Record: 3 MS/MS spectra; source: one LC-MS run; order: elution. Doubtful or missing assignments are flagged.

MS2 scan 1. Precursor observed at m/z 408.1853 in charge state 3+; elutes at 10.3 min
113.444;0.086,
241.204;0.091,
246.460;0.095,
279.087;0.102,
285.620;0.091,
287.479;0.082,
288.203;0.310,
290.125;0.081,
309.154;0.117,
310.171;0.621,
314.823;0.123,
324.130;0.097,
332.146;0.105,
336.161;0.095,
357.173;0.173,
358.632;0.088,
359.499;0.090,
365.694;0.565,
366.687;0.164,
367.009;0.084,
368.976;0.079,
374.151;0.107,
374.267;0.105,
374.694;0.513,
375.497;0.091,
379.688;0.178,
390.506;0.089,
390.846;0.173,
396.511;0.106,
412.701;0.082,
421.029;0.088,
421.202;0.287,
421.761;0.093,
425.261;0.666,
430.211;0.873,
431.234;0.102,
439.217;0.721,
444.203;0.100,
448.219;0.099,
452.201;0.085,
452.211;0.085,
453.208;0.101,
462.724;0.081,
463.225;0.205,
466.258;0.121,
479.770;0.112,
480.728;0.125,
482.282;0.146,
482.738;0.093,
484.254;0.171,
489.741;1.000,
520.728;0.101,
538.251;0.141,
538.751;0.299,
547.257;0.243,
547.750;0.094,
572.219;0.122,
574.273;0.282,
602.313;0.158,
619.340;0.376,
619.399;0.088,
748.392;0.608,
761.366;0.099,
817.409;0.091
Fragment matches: y2 +LR at 288.203, y3 +H at 425.261, y4 +H(cam) at 619.340, y4++ at 310.171, y5 +E at 748.392, y5++ at 374.694, y6++ +E at 439.217, y7++ +T at 489.741, y8++ +D at 547.257, y4-NH3 at 602.313, y5-H2O++ at 365.694, y6-H2O++ at 430.211, y7-H2O++ at 480.728, y8-H2O++ at 538.251, y8-NH3++ at 538.751, int. EH(cam) at 324.130, int. H(cam)H at 332.146, int. EH(cam)HL at 574.273
Best hit: EDTEEH(cam)HLR
Probability: 0.55
Could also be: EDTEEHH(cam)LR (confidence 0.20)
Positional isomers that this scan does not fully resolve.

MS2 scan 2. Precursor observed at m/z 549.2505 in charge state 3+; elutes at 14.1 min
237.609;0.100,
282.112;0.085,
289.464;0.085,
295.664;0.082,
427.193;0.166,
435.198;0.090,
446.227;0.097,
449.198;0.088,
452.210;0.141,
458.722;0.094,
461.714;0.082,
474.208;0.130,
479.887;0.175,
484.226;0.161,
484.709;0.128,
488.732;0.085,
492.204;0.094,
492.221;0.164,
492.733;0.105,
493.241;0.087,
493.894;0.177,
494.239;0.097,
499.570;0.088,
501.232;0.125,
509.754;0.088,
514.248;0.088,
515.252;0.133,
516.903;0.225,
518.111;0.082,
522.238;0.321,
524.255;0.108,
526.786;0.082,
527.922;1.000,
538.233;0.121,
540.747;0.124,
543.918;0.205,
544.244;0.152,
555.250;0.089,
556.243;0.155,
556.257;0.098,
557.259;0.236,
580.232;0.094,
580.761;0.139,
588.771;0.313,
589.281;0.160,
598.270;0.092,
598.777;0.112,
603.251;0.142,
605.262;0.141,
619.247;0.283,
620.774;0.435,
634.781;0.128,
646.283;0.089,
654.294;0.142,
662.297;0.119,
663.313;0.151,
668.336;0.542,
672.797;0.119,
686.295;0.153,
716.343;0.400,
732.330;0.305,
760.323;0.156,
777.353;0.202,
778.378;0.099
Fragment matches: y5 at 663.313, y6 +N at 777.353, y8++ +LH at 514.248, b4 at 619.247, b5 +L at 732.330, b6++ +H at 435.198, b7++ +N at 492.221, b8++ +Q at 556.257, b9++ +E at 620.774, b10++ +M at 686.295, y5-NH3 at 646.283, y6-NH3 at 760.323, y7-NH3++ at 449.198, y10-NH3++ at 634.781, b4-CH4SO at 555.250, b5-CH4SO at 668.336
Best hit: (cam)-RM(ox)EELHNQEMQK
Probability: 0.45
Could also be: RM(ox)EE(cam)LHNQEMQK (confidence 0.10); RM(ox)E(cam)ELHNQEMQK (confidence 0.10); (cam)-RMEELH(ox)NQEMQK (confidence 0.05)
Positional isomers that this scan does not fully resolve.

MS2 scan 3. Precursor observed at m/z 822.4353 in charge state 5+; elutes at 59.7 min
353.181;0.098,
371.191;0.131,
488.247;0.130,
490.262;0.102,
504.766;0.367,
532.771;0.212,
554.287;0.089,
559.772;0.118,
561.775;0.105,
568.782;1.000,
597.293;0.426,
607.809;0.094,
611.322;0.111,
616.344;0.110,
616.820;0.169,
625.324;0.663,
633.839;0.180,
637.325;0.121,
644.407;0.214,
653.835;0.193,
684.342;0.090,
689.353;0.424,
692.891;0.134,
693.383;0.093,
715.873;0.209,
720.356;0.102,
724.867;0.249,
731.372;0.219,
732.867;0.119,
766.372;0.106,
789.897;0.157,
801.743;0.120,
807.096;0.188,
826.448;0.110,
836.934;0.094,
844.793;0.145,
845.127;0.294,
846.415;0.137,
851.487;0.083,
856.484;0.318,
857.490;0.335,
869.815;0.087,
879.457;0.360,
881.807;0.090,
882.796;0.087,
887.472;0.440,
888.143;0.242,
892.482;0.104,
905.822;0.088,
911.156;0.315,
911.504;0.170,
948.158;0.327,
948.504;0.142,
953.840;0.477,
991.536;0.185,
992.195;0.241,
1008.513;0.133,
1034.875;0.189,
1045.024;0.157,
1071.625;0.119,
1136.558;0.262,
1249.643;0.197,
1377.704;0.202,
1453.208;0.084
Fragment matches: y6 at 644.407, y8 +PD at 856.484, y10 +SK at 1071.625, y13++ +VDV at 692.891, y21+++ at 807.096, y22+++ +I at 844.793, y23+++ +Q at 887.472, y24+++ +A at 911.156, y25+++ +Q at 953.840, y26+++ +L at 991.536, b5 at 637.325, b6 +E at 766.372, b7 +I at 879.457, b9 +QE at 1136.558, b9++ at 568.782, b10 +L at 1249.643, b10++ at 625.324, b11 +Q at 1377.704, b11++ at 689.353, b12++ +A at 724.867, y17-H2O++ at 911.504, b9-H2O++ at 559.772, b10-NH3++ at 616.820, b12-H2O++ at 715.873, b14-NH3++ at 836.934, int. EIQ-H2O at 353.181, int. EIQ at 371.191, y22+++ isotope at 845.127, y8 isotope at 857.490
Best hit: KLHEEEIQELQAQIQEQH(cam)VQIDVDVSKPDLTAALR
Probability: 0.25
Could also be: KLHEEEIQELQAQIQEQHVQID(cam)VDVSKPDLTAALR (confidence 0.05); KLHEEEIQELQAQIQE(cam)QHVQIDVDVSKPDLTAALR (confidence 0.05)
Positional isomers that this scan does not fully resolve.

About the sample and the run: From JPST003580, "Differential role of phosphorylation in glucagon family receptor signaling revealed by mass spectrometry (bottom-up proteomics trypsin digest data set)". Source organism: Homo sapiens. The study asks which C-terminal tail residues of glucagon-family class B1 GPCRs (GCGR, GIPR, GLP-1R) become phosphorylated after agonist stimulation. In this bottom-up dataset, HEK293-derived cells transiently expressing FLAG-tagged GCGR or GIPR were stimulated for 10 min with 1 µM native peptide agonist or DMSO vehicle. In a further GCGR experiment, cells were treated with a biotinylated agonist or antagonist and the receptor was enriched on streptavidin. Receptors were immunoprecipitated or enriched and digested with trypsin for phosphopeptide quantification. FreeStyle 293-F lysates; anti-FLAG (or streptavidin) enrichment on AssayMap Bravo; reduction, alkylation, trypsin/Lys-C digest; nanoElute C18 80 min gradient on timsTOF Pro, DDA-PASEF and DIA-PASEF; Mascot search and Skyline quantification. Sample details: strain: FreeStyle 293-F; material: cells; treatment: biotinylated GCGR antagonist; dose: 1 µM; time: 10 min. Digestion was done with trypsin.